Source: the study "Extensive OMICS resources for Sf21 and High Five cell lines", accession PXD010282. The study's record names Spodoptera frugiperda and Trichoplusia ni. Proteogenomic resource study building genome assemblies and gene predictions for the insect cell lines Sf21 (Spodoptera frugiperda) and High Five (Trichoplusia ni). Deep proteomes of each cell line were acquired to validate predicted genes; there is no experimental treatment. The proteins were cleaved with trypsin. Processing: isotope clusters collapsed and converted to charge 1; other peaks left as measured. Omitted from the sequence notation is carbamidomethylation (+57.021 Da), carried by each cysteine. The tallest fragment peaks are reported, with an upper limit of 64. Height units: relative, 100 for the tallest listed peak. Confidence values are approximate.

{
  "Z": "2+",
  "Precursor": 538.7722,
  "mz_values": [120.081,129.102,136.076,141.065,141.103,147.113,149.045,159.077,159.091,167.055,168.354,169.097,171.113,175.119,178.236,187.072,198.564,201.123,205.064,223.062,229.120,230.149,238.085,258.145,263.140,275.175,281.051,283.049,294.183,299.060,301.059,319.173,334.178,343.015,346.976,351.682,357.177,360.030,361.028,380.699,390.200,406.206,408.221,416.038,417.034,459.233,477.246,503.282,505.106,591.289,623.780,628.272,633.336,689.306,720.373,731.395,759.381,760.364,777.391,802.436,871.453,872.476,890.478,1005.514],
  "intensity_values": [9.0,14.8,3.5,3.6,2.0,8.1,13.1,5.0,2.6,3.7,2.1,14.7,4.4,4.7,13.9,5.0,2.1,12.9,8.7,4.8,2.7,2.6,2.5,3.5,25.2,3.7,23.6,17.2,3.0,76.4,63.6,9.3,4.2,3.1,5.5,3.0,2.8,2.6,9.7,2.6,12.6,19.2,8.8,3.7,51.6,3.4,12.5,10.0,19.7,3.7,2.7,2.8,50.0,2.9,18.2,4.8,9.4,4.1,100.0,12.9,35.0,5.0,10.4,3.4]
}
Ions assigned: 777.39 y7; 633.34 y5; 720.37 y6; 129.10 y1-H2O; 890.48 y8; 759.38 y7-H2O; 120.08 imm(F); 408.22 y3; 147.11 y1; 187.07 b2; 872.48 y8-H2O; 159.08 a2; 760.36 y7-NH3; 258.15 IGS internal; 1005.51 y9; 351.68 y6-H2O(2+); 294.18 y2; 357.18 b4
Leading candidate: ADIGSPQNFK (0.99)
Error: +0.0 ppm; Explained intensity: 32%; Bond coverage: 8 of 9; Protein match: Neural Wiskott-Aldrich syndrome protein-like (LOC113493049, A0A7E5VEB5); Residues: 213-222; Measured neutral mass: 1075.530 Da